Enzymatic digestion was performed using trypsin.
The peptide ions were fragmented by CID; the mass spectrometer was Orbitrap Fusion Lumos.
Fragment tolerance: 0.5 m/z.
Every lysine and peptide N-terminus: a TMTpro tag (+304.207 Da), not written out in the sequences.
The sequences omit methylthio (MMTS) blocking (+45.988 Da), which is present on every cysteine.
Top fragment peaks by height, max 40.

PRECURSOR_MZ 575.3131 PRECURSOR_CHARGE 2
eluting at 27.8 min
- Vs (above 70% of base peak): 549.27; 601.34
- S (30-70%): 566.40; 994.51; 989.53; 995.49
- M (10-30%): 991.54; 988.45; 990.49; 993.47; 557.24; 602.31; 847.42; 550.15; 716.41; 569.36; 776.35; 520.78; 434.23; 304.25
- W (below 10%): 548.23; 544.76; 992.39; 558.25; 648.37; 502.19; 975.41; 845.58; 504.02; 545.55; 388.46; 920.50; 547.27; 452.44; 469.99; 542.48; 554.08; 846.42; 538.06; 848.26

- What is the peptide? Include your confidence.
  EDVGAAGAR
Match confidence: 0.99
Competing matches: none close

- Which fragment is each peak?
  434.23 is b1 | 502.19 is y6 | 549.27 is b2 | 550.15 is b2 M+1 | 566.40 is precursor-H2O^2 | 601.34 is y7 | 602.31 is y7 M+1 | 648.37 is b3 | 716.41 is y8 | 776.35 is b5 | 847.42 is b6 | 848.26 is b6 M+1 | 975.41 is b8

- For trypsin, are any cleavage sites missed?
  Missed cleavages: none.

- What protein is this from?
  Retinitis pigmentosa 9 protein (RP9, Q8TA86), residues 8 to 16.

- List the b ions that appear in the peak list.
  b1, b2, b3, b5, b6 and b8.

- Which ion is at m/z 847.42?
  Identity of m/z 847.42: b6 - the first 6 residues (EDVGAA), charge 1+.